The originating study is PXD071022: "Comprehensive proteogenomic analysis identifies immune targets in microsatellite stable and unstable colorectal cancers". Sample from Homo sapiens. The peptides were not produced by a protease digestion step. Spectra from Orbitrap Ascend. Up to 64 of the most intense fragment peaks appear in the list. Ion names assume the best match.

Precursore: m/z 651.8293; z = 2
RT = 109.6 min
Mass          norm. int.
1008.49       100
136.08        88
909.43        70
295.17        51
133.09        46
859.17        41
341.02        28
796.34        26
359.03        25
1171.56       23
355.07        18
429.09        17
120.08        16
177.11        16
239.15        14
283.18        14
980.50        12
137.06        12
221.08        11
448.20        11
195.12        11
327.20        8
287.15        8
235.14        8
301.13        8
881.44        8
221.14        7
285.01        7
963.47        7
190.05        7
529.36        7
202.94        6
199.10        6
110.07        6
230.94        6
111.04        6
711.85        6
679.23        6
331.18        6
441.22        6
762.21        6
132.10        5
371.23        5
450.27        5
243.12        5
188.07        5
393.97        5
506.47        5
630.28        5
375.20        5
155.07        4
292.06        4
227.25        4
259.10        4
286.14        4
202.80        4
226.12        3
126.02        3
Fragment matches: 132.10: y1, 295.17: y2, 301.13: b2, 448.20: b3, 796.34: b6, 909.43: b7, 1008.49: b8, 1171.56: b9, 881.44: a7, 980.50: a8, 110.07: immonium H, 120.08: immonium F, 136.08: immonium Y
Matches:
- YHFYQGLVYL (very high, 99%)
Chemical formula: C66H87N13O15; Explained intensity: 50%; Backbone bonds with an ion: 6 of 9; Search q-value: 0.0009; Source protein: E3 ubiquitin-protein ligase HUWE1 (HUWE1, Q7Z6Z7); Protein positions: 4151-4160; Observed mass: 1301.644 Da